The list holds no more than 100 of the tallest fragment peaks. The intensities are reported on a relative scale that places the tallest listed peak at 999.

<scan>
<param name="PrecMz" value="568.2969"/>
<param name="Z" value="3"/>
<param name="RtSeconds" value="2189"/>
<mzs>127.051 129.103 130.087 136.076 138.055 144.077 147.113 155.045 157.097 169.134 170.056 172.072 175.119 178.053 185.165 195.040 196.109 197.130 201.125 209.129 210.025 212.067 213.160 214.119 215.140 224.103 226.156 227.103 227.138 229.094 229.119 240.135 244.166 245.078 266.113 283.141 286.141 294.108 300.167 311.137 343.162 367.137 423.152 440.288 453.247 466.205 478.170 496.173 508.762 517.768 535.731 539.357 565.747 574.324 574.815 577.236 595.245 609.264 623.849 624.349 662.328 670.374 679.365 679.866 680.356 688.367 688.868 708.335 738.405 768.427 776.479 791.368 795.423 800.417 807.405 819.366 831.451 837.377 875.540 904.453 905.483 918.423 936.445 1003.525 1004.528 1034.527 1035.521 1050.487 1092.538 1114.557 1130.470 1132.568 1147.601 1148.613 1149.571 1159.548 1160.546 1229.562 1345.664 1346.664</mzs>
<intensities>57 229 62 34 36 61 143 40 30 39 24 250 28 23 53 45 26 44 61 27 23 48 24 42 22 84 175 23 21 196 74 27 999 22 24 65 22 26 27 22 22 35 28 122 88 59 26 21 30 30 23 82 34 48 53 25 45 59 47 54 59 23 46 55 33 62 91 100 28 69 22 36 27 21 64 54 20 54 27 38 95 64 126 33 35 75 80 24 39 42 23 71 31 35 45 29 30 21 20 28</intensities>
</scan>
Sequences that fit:
1. NGGVEVLEHNDVPVPK [very high]
Chemical formula: C74H119N21O25; Precursor mass error: +0.2 ppm; Bond coverage: 11 of 15; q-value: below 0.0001; Neutral mass: 1701.869 Da; Residues the ladder does not order: N1-G2, V6-L7, N10-D11, P13-V14
Ions assigned: 244.166 y2, 172.072 b2, 129.103 y1-18, 229.094 b3, 226.156 y2-18, 147.113 y1, 440.288 y4, 905.483 y8, 688.868 y12^2 13C, 453.247 y8^2, 539.357 y5, 1035.521 y9 13C, 1034.527 y9, 229.119 VE internal, 768.427 y7, 688.367 y12^2, 130.087 y1-17, 144.077 a2, 201.125 VE-28 internal, 466.205 HNDV internal, 679.866 y12-18^2 13C, 624.349 y11^2 13C, 185.165 VL-28 internal, 212.067 b3-17, 623.849 y11^2, 679.365 y12-18^2, 197.130 VP internal, 214.119 GGV internal, 155.045 b2-17, 169.134 VP-28 internal, 367.137 HND internal, 508.762 y9-18^2, 517.768 y9^2, 157.097 GV internal, 213.160 VL internal, 343.162 GGVE internal, 311.137 b4-17, 286.141 GVE internal, 227.138 y2-17

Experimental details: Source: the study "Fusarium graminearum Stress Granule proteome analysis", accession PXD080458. Taxonomy: Fusarium graminearum. The sample: extract: stress granule-enriched fraction. The digestion used trypsin. Instrument of acquisition: Q Exactive.